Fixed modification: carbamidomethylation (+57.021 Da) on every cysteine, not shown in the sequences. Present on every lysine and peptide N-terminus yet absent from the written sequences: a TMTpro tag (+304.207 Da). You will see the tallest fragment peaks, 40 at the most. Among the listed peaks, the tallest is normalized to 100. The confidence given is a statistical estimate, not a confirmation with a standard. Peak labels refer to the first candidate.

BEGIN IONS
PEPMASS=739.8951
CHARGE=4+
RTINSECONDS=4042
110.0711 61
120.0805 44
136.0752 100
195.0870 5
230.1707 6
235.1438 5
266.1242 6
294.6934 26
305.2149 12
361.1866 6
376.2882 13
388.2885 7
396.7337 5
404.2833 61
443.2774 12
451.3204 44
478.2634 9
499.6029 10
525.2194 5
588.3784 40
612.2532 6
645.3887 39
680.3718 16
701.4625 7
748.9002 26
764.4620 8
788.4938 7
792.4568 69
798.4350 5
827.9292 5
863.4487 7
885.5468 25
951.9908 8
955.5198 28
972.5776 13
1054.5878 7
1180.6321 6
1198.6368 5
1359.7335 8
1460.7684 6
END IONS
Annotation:
  451.3204 y1+
  294.6934 y2++
  701.4625 y3+
  788.4938 y4+
  885.5468 y5+
  443.2774 y5++
  972.5776 y6+
  1359.7335 y10+
  680.3718 y10++
  748.9002 y11++
  499.6029 y11+++
  798.4350 y12++
  951.9908 y15++
  404.2833 b1+
  645.3887 b4+
  792.4568 b5+
  955.5198 b6+
  1054.5878 b7+
  1198.6368 b9+
  1460.7684 b11+
  827.9292 b13++
  863.4487 b14++
  1180.6321 b9-H2O+
  376.2882 a1+
  764.4620 a5+
  195.0870 int HG
  266.1242 int HGA
  110.0711 Imm-H
  120.0805 Imm-F
  136.0752 Imm-Y
  305.2149 tag ion
Possible peptides:
- VPSGFYVGSYVHGAMQSPSLHK (confident, 99%)
Molecular formula: C123[13C]14H208N30[15N]4O36S
Monoisotopic mass: 2955.5562 Da
Precursor error: -1.7 ppm
Share of listed intensity explained: 89%
Bonds covered: 17 of 21
Protein match: Elongation factor Ts, mitochondrial (TSFM, P43897)
Measured neutral mass: 2955.551 Da
Residues whose order the peaks leave open: P2-G4, G8-S9, M15-Q16

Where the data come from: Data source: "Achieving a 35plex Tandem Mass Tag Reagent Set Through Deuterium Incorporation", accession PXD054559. Source species: Homo sapiens. Sample conditions: material: cells. Peptides were generated by digestion with trypsin. MS2 fragmentation method: HCD.